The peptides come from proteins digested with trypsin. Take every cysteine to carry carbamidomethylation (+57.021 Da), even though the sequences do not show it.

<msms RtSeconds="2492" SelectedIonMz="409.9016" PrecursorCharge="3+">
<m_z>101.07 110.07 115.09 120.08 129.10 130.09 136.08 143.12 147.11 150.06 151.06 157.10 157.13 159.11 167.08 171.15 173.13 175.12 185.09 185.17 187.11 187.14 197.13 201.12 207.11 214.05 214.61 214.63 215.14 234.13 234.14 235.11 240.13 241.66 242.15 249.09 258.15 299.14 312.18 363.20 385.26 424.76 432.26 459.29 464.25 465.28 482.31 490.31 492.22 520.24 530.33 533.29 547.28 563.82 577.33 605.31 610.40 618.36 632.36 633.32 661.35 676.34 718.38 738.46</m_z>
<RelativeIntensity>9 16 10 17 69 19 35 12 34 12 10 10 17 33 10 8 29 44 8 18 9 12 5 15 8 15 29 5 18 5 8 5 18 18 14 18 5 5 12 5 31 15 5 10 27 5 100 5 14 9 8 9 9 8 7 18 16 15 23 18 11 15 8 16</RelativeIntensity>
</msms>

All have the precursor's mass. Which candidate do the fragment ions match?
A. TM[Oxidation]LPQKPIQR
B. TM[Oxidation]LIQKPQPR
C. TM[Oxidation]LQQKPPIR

C

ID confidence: 0.99
Peaks accounted for: 175.12 [y1]; 385.26 [y3]; 482.31 [y4]; 241.66 [y4++]; 610.40 [y5]; 738.46 [y6]; 490.31 [y8++]; 563.82 [y9++]; 249.09 [b2]; 465.28 [y4-NH3]; 185.09 [b2-CH4SO]; 101.07 [immonium Q]